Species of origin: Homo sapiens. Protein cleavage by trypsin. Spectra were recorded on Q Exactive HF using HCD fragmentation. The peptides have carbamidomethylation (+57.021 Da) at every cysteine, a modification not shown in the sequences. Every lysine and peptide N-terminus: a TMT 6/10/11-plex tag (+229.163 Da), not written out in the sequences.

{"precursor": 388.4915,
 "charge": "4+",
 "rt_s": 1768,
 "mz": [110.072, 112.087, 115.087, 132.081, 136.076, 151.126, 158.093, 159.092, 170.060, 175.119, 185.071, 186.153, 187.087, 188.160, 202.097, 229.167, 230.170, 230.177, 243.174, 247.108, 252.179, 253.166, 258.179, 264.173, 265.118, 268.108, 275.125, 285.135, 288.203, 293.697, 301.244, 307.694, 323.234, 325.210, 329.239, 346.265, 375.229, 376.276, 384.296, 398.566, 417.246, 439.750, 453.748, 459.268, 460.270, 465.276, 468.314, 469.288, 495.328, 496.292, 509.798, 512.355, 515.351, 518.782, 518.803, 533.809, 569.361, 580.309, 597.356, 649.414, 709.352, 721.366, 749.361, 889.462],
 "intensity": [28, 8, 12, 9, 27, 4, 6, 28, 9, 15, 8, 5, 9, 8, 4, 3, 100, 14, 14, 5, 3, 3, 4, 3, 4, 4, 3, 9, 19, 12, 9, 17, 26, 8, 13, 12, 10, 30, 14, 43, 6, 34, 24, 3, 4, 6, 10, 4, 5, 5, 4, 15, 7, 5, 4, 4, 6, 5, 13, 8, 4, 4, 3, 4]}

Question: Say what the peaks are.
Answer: 376.276 = y1 +K | 323.234 = y3++ +LR | 469.288 = y5++ +YE | 533.809 = y6++ +E | 329.239 = b1 +V | 243.174 = b2++ +R | 307.694 = b3++ +E | 453.748 = b5++ +YE | 515.351 = y2-NH3 | 258.179 = y2-NH3++ | 468.314 = b2-NH3 | 597.356 = b3-NH3 | 889.462 = b5-NH3 | 301.244 = a1 | 112.087 = imm(R-NH3) | 136.076 = imm(Y) | 230.170 = cleaved tag

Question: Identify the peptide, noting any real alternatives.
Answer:
1) VREYELRK, 99%

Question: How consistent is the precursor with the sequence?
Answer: The deviation from the calculated m/z of 388.4909 is +1.5 ppm.

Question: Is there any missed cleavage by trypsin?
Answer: 2 found, after R2 and R7.

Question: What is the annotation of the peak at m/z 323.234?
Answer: The peak at m/z 323.234 is y3++: the last 3 residues (LRK), charge 2+.